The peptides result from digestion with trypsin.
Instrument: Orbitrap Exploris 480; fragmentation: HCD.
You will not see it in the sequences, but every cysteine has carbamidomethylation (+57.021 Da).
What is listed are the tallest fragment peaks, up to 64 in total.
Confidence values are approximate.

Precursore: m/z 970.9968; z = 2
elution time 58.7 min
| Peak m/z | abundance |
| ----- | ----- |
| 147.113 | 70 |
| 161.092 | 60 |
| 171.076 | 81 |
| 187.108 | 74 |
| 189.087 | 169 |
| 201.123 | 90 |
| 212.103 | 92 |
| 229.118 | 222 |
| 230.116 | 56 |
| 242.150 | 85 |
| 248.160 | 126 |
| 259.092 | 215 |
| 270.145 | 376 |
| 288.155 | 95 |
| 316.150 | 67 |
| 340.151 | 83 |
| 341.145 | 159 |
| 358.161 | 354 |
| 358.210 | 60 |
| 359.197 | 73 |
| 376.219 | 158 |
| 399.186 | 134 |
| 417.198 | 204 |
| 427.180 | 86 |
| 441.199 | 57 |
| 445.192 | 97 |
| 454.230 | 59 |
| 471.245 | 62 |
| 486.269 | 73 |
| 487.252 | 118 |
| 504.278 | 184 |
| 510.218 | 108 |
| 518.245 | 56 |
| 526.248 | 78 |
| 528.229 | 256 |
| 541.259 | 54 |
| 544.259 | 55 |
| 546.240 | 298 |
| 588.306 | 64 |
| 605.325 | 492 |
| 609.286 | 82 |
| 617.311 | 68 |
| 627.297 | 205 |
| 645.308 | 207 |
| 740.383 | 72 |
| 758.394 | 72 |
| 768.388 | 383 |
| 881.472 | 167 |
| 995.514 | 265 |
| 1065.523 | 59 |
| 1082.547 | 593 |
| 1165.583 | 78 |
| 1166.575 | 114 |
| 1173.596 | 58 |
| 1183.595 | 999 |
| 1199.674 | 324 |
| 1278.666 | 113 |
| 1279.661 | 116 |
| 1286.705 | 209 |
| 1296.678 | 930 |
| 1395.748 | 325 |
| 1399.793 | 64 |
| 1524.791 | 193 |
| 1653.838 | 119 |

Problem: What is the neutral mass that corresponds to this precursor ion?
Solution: Result 1939.979 Da; calc: (m/z − 1.00728) × 2.

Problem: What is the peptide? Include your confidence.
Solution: TSVEEVLTSNLYTQQTK (prob. 99%)

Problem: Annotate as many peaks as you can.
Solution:
y1 147.113
a2 161.092
b2-H2O 171.076
internal SV 187.108
b2 189.087
internal VE-CO 201.123
internal TQ-H2O 212.103
internal VE 229.118
internal TQ 230.116
y2 248.160
internal EE 259.092
b3-H2O 270.145
b3 288.155
internal SVE 316.150
internal VEE-H2O 340.151
internal VEE 358.161
y3-H2O 358.210
y3 376.219
b4-H2O 399.186
b4 417.198
internal SVEE 445.192
internal EEVL 471.245
y4-H2O 486.269
y4-NH3 487.252
y4 504.278
a5 518.245
b5-H2O 528.229
b5 546.240
y5 605.325
a6 617.311
b6-H2O 627.297
b6 645.308
b7-H2O 740.383
b7 758.394
y6 768.388
y7 881.472
y8 995.514
y9-NH3 1065.523
y9 1082.547
y10-H2O 1165.583
y10-NH3 1166.575
b11 1173.596
y10 1183.595
y11-H2O 1278.666
y11-NH3 1279.661
y11 1296.678
y12 1395.748
y13 1524.791
y14 1653.838

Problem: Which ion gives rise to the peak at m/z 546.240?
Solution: That peak, m/z 546.240, is b5: the first 5 residues (TSVEE), charge 1+.

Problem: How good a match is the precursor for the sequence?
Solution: Since the calculated m/z is 970.9942, the error works out to +2.7 ppm.